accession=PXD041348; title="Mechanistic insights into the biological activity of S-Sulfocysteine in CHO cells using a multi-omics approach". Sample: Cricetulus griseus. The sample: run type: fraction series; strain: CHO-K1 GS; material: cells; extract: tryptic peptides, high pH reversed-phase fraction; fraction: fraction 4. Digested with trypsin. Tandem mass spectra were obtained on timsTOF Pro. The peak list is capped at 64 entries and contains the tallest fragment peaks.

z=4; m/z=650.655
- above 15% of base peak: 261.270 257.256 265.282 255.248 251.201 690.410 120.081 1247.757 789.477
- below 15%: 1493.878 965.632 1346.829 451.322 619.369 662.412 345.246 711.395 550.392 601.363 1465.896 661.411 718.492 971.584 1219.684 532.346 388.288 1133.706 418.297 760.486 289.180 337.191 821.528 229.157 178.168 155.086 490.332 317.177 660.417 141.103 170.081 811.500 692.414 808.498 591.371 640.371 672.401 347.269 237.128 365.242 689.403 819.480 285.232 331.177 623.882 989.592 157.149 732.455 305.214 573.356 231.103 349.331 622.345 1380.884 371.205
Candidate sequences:
  (tmtpro)-DIK(tmtpro)PANVFITATGIVK(tmtpro) - 0.98
Molecular formula: C102[13C]21H206N22[15N]6O31
Bonds covered: 8 of 15
Protein match: NEK6-subfamily protein kinase (Nek6, G3I9D2)
Position in protein: 172-187
Taxon: Cricetulus griseus
Fragment assignments:
mz,ion
120.081,imm. F
305.214,whole tag
451.322,y1
550.392,y2
821.528,y5
965.632,b3
1133.706,b5
1247.757,b6
1346.829,b7
1465.896,a8
1493.878,b8
Probable second peptide in the scan: (tmtpro)-LGGSAVISLEGK(tmtpro)PL/3 at m/z 650.40, with b4 619.369, b5 690.410, b6 789.477, b8 989.592